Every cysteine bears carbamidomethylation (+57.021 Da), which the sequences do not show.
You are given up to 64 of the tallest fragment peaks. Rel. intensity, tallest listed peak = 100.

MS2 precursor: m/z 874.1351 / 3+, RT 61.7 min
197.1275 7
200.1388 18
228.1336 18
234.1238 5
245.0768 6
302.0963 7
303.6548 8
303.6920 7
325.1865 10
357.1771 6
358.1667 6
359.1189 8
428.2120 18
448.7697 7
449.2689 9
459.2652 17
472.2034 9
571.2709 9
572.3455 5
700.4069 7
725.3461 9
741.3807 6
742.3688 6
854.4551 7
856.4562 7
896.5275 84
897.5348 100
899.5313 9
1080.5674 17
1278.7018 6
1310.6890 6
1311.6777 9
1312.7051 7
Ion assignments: 459.2652 y5, 572.3455 y6, 700.4069 y7, 896.5275 y9, 448.7697 y9 2+, 228.1336 b2, 357.1771 b3, 428.2120 b4, 741.3807 b7, 854.4551 b8, 1310.6890 b12, 200.1388 a2, 197.1275 internal PV, 245.0768 internal DE, 302.0963 internal GDE, 325.1865 internal PVQ
Peptide: NLEAIEAILDEVGDEIPVQLGGGIR, 0.90
Molecular formula: C114H190N30O40
Calculated mass: 2619.3756 Da
Intensity explained: 50%
Bond coverage: 10 of 24
Stretches of unproven order: N1-L2, I5-A7, L9-V12, G13-I16, P17-V18, G21-R25

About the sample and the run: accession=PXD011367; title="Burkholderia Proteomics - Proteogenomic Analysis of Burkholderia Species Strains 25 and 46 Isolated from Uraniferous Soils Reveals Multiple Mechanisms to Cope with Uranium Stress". The sample comes from Burkholderia sp. H5.7(2011). Experimental condition: strain: SRS-46; genome: SAMN08567954; material: cells; treatment: uranyl nitrate; dose: 1000 µM uranium; time: 1 day; medium: 4 M medium with 0.04% yeast extract. Proteins were cut into peptides with trypsin. Analysis was carried out on Q Exactive.